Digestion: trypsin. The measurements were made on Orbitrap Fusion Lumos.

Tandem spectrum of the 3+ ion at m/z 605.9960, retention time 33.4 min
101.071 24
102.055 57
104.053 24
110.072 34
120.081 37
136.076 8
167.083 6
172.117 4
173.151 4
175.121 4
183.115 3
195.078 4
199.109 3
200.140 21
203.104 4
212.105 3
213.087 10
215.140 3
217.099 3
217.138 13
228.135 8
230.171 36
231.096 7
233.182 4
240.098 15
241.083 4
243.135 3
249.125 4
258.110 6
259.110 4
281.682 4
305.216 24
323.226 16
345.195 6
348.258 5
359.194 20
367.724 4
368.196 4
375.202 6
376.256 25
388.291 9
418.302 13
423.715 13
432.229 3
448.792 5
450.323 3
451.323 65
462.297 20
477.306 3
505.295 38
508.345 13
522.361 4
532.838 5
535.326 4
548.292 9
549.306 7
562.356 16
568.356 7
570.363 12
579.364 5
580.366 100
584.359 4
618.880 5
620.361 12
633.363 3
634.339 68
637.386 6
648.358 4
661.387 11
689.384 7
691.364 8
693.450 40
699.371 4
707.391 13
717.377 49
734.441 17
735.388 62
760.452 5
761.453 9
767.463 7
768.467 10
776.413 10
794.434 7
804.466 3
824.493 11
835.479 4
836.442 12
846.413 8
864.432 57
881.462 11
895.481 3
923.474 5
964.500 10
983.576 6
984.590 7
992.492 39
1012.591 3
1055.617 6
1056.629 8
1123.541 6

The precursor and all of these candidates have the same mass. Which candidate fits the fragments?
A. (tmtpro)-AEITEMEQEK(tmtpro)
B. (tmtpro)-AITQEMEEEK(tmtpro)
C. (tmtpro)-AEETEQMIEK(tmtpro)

C
b and y ion matches: 4 for A, 3 for B and 11 for C.

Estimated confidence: confident, 99%
Labelled peaks:
451.323	y1
580.366	y2
693.450	y3
824.493	y4
376.256	b1
505.295	b2
634.339	b3
735.388	b4
864.432	b5
992.492	b6
1123.541	b7
562.356	y2-H2O
281.682	y2-H2O++
717.377	b4-H2O
846.413	b5-H2O
348.258	a1
477.306	a2
707.391	a4
836.442	a5
964.500	a6
215.140	internal IE-CO
240.098	internal EQ-H2O
243.135	internal IE
258.110	internal EQ
101.071	imm Q
102.055	imm E
104.053	imm M
305.216	cleaved tag